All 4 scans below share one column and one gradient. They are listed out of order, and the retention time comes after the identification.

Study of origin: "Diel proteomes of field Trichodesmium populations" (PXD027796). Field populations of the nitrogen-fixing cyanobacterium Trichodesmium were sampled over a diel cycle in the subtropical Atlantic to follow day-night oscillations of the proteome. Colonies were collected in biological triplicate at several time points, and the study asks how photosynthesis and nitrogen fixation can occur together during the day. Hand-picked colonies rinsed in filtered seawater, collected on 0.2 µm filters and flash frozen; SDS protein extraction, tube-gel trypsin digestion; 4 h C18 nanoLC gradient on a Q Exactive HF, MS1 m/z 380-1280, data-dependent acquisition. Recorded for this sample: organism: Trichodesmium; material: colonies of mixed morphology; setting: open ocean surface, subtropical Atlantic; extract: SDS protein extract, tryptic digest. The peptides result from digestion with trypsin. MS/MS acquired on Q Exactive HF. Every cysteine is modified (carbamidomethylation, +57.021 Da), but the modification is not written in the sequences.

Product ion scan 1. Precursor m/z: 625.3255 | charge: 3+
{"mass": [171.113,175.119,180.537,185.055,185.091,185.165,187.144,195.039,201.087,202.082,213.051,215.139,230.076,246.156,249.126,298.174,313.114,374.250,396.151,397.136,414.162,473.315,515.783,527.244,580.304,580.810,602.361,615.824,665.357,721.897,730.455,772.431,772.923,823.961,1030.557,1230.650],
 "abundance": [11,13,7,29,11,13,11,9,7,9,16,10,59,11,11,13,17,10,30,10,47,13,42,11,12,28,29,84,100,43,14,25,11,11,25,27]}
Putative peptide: DNTTIVAEGNEKEVKAR
Match probability: 99%
Not ruled out: none
Fragment ions: 175.119: y1, 246.156: y2, 374.250: y3, 473.315: y4, 602.361: y5, 730.455: y6, 1030.557: y9, 515.783: y9^2+, 580.304: y10^2+, 1230.650: y11, 615.824: y11^2+, 665.357: y12^2+, 721.897: y13^2+, 772.431: y14^2+, 230.076: b2, 213.051: b2-NH3, 313.114: b3-H2O, 414.162: b4-H2O, 527.244: b5-H2O, 202.082: a2, 171.113: internal VA, 187.144: internal TI-CO, 201.087: internal AE, 215.139: internal TI
tR = 53.4 min

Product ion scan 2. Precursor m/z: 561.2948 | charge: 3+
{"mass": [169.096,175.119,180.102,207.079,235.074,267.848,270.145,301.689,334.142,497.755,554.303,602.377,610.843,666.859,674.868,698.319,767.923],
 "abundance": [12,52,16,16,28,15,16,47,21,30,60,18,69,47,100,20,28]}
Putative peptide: M(ox)SVQLLYNDALSRR
Match probability: 99%
Not ruled out: none
Fragment ions: 175.119: y1, 602.377: y5, 301.689: y5^2+, 497.755: y8^2+, 554.303: y9^2+, 610.843: y10^2+, 674.868: y11^2+, 767.923: y13^2+, 235.074: b2, 334.142: b3, 270.145: b3-CH4SO, 207.079: a2
tR = 124.4 min

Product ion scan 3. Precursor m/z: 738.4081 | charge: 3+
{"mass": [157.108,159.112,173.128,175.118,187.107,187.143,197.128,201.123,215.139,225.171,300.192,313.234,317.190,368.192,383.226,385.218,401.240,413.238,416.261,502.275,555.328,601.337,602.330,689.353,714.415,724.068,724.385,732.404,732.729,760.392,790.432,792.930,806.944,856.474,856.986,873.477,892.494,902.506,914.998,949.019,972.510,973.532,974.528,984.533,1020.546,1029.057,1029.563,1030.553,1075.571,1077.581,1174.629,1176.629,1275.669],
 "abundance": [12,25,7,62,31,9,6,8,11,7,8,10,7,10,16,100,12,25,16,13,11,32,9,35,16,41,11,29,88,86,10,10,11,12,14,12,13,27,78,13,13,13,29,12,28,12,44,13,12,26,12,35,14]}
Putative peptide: RLDAVNRITSNASTIVANAAR
Match probability: 99%
Not ruled out: none
Fragment ions: 175.118: y1, 317.190: y3, 502.275: y5, 601.337: y6, 714.415: y7, 902.506: y9, 973.532: y10, 1174.629: y12, 1275.669: y13, 914.998: y18^2+, 972.510: y19^2+, 1029.057: y20^2+, 385.218: b3, 555.328: b5, 413.238: b7^2+, 806.944: b15^2+, 856.474: b16^2+, 949.019: b18^2+, 984.533: b19^2+, 157.108: y1-H2O, 1020.546: y20-NH3^2+, 368.192: b3-NH3, 732.404: precursor-H2O^3+, 732.729: precursor-NH3^3+, 187.143: internal IT-CO, 197.128: internal IT-H2O, 215.139: internal IT, 401.240: internal STIV
tR = 144.8 min

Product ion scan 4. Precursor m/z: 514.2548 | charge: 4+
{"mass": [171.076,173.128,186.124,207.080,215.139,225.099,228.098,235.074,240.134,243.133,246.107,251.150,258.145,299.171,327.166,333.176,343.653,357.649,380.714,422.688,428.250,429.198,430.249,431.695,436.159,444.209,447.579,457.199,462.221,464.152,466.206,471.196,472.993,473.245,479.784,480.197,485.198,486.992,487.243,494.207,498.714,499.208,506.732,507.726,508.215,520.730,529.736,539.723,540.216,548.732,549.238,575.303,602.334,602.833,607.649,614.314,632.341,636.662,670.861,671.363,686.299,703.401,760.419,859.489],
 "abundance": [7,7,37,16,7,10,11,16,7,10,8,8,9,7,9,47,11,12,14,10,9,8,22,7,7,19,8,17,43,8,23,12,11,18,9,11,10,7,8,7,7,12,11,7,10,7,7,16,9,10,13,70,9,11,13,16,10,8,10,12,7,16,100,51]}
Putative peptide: M(ox)SGGDHLHSGTVVGKLEGEK
Match probability: 99%
Not ruled out: none
Fragment ions: 333.176: y3, 462.221: y4, 575.303: y5, 703.401: y6, 760.419: y7, 380.714: y7^2+, 859.489: y8, 430.249: y8^2+, 479.784: y9^2+, 602.334: y12^2+, 670.861: y13^2+, 447.579: y13^3+, 235.074: b2, 464.152: b5, 357.649: b7^2+, 548.732: b11^2+, 258.145: y2-H2O, 444.209: y4-H2O, 171.076: b2-CH4SO, 228.098: b3-CH4SO, 539.723: b11-H2O^2+, 207.080: a2, 186.124: internal GK, 215.139: internal LE-CO, 225.099: internal HS, 243.133: internal LE, 246.107: internal SGT, 251.150: internal HL, 428.250: internal GKLE, 429.198: internal LEGE, 602.833: y12^2+ 13C, 671.363: y13^2+ 13C
tR = 68.4 min